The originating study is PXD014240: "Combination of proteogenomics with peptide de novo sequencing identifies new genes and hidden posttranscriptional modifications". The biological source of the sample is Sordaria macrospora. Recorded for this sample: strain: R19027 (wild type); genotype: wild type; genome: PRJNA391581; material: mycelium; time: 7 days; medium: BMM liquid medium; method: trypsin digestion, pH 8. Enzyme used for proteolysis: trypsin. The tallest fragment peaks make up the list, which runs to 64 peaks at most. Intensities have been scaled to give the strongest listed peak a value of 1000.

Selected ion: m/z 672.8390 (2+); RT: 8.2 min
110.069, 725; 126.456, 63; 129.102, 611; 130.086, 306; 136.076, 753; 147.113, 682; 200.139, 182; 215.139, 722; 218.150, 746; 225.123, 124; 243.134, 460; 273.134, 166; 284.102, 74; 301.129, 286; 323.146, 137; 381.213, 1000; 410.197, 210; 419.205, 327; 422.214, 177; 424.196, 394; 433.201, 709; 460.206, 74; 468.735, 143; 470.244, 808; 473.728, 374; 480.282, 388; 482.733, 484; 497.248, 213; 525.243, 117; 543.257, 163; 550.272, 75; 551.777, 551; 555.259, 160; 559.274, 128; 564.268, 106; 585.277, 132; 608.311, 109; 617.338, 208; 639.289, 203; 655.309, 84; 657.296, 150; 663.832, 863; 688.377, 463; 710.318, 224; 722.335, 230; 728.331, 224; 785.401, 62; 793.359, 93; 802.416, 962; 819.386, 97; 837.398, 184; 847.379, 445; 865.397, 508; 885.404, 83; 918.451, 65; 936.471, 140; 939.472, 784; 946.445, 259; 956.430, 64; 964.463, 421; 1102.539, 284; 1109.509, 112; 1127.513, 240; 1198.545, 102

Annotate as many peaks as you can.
{"y1 +K": 147.113, "y2 +A": 218.150, "y3 +Y": 381.213, "y4 +V": 480.282, "y5 +H": 617.338, "y6 +A": 688.377, "y7 +N": 802.416, "y8 +H": 939.472, "y8^2": 470.244, "y9 +Y": 1102.539, "y9^2": 551.777, "y10^2 +L": 608.311, "b2 +EL": 243.134, "b4 +YH": 543.257, "b5 +N": 657.296, "b6 +A": 728.331, "b7 +H": 865.397, "b7^2": 433.201, "b8 +V": 964.463, "b8^2": 482.733, "b9 +Y": 1127.513, "b9^2": 564.268, "b10 +A": 1198.545, "y1-H2O": 129.102, "y1-NH3": 130.086, "y2-H2O": 200.139, "y7-NH3": 785.401, "b2-H2O": 225.123, "b4-H2O": 525.243, "b5-H2O": 639.289, "b6-H2O": 710.318, "b7-H2O": 847.379, "b7-H2O^2": 424.196, "b8-H2O": 946.445, "b8-H2O^2": 473.728, "b9-H2O": 1109.509, "b9-H2O^2": 555.259, "a2": 215.139, "a7": 837.398, "a8": 936.471, "parent-H2O^2": 663.832, "int. YH-CO": 273.134, "int. YH": 301.129, "int. HNA": 323.146, "int. NAHV": 422.214, "int. HNAH": 460.206, "imm(H)": 110.069, "imm(Y)": 136.076}

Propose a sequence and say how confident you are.
ELYHNAHVYAK [0.99]

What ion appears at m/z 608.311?
m/z 608.311 is labelled y10^2, which refers to the last 10 residues (LYHNAHVYAK), charge 2+.